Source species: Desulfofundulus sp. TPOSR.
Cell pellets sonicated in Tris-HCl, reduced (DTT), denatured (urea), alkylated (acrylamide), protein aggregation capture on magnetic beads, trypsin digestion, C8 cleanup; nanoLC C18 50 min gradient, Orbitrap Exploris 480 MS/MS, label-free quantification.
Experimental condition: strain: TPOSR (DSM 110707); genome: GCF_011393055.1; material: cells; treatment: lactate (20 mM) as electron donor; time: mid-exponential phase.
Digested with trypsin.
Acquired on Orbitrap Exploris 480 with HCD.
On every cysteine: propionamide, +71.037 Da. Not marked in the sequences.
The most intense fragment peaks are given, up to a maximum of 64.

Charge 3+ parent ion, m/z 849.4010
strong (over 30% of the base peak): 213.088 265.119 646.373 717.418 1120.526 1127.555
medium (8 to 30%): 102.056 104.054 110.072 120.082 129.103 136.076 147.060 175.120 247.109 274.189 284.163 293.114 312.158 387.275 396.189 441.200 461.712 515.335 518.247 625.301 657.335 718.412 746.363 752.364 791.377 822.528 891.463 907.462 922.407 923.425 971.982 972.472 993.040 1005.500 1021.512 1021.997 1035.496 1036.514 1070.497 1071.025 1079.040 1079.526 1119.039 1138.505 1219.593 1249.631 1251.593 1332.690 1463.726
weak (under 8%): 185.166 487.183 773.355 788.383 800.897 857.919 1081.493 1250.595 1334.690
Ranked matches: {"EYPDVEVNHMLVDNCAMQLVR": 0.99}
Mods: only the fixed ones | Chemical formula: C108H172N30O35S3 | Share of listed intensity explained: 62% | Precursor neutral mass: 2545.181 Da
Interpreted peaks:
  102.06 a1
  104.05 immonium M
  110.07 immonium H
  136.08 immonium Y
  175.12 y1
  213.09 int(PD)
  265.12 a2
  274.19 y2
  293.11 b2
  312.16 int(PDV)
  387.28 y3
  441.20 int(PDVE)
  487.18 b4-H2O
  515.34 y4
  646.37 y5
  717.42 y6
  800.90 y13 2+
  857.92 y14 2+
  891.46 y7
  907.46 y15 2+
  971.98 y16 2+
  1005.50 y8
  1021.51 y17 2+
  1070.50 y18-NH3 2+
  1079.04 y18 2+
  1119.04 y19-NH3 2+
  1120.53 y9
  1127.56 y19 2+
  1219.59 y10
  1332.69 y11
  1463.73 y12